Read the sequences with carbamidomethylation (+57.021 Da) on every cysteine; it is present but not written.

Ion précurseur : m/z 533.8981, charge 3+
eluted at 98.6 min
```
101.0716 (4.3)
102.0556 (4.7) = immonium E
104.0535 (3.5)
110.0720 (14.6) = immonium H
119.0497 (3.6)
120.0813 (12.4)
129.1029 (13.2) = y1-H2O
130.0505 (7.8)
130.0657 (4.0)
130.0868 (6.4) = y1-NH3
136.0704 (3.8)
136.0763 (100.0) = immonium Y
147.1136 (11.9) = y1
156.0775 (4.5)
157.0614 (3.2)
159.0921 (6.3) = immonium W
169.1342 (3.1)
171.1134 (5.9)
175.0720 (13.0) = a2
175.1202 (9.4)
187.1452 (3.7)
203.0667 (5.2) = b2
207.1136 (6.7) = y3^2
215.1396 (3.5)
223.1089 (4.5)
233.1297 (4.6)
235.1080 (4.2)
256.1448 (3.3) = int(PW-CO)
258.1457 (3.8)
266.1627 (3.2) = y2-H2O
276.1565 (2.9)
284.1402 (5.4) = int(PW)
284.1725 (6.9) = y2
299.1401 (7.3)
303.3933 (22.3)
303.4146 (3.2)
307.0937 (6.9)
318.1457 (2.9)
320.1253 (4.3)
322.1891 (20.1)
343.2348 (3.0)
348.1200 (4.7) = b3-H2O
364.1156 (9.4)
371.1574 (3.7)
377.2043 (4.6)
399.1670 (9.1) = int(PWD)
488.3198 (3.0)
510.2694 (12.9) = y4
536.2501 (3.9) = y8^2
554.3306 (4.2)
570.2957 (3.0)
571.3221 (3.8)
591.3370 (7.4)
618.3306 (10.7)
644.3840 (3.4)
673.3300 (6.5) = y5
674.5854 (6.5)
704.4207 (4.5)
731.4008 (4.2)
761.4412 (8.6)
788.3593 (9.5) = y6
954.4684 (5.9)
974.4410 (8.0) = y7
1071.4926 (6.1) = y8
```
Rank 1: DSYYPWDYPEHK
Chance of being right: 0.99
Precursor error: +2.9 ppm
Bonds covered: 9 of 11
Observed mass: 1598.672 Da
Order taken from the database: D1-S2

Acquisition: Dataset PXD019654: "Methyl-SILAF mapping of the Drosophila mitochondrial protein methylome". The sample is from Drosophila melanogaster. Cleaved with trypsin. Fragmentation mode: HCD.